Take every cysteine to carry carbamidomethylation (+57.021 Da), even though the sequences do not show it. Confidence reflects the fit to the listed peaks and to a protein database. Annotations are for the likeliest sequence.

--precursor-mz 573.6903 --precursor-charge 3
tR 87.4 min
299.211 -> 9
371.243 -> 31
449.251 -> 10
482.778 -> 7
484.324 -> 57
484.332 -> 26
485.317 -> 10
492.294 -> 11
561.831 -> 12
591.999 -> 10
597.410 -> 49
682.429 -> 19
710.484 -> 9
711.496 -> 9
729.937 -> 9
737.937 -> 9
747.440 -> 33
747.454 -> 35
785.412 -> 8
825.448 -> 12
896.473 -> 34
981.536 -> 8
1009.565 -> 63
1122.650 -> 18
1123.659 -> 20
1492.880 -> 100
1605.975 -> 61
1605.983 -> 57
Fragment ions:
371.243 → y3
484.324 → y4
597.410 → y5
299.211 → y5^2+
710.484 → y6
682.429 → y12^2+
1492.880 → y13
1605.975 → y14
825.448 → b7
896.473 → b8
1009.565 → b9
1122.650 → b10
561.831 → b10^2+
737.937 → y13-18^2+
1123.659 → b10 13C
Sequence: LLETRPDALLILVPR
Chance of being right: 99%
Formula: C79H139N21O21
Calculated mass: 1718.0454 Da
Mass error: +2.1 ppm
Matched intensity: 68%
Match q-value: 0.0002
Observed mass: 1718.049 Da
Order taken from the database: T4-D7, V13-R15

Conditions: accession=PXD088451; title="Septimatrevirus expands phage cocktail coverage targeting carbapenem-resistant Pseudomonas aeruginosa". Protein digestion was performed with trypsin. What were the spectra measured on? timsTOF HT.